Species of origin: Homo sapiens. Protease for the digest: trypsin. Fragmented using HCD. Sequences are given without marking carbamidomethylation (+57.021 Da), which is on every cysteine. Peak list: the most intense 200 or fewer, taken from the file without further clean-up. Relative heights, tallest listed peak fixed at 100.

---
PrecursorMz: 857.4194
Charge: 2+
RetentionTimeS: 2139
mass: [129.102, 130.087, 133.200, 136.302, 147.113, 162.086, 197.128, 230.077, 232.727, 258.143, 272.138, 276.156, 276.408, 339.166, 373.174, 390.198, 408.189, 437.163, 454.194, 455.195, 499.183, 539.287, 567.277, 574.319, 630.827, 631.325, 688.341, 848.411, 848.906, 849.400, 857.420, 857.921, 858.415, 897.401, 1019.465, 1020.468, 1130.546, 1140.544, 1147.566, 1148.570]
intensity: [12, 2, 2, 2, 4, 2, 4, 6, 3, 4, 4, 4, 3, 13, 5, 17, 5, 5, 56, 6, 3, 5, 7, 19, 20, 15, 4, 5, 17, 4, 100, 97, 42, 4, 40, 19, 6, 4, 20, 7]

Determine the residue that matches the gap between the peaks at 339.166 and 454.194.
Difference 115.028, in line with aspartate (D) (residue mass 115.027).

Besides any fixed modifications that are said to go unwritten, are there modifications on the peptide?
Yes (cyclisation to pyroglutamate on the N-terminus).

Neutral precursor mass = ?
Result 1712.824 Da; calc: (m/z − 1.00728) × 2.

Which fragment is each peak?
- 147.11: y1 +K
- 276.16: y2 +E
- 390.20: y3 +N
- 574.32: y5 +AL
- 1019.47: y9
- 1147.57: y10 +K
- 630.83: y11++ +L
- 688.34: y12++ +D
- 339.17: b3 +[Gln->pyro-Glu]-QIN
- 454.19: b4 +D
- 567.28: b5 +L
- 129.10: y1-H2O
- 130.09: y1-NH3
- 258.14: y2-H2O
- 373.17: y3-NH3
- 1130.55: y10-NH3
- 437.16: b4-NH3
- 197.13: a2
- 848.41: precursor-H2O++
- 848.91: precursor-NH3++
- 857.42: precursor++
- 230.08: int ND
- 455.20: b4 M+1
- 631.33: y11++ M+1
- 849.40: precursor-NH3++ M+1
- 857.92: precursor++ M+1
- 1020.47: y9 M+1
- 1148.57: y10 M+1

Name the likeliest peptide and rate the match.
[Gln->pyro-Glu]-QINDLKSENDALNEK
Reliability: very high

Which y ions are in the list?
y1, y2, y3, y5, y9, y10, y11 and y12.

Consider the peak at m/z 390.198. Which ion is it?
At m/z 390.198: y3, corresponding to the last 3 residues (NEK), charge 1+.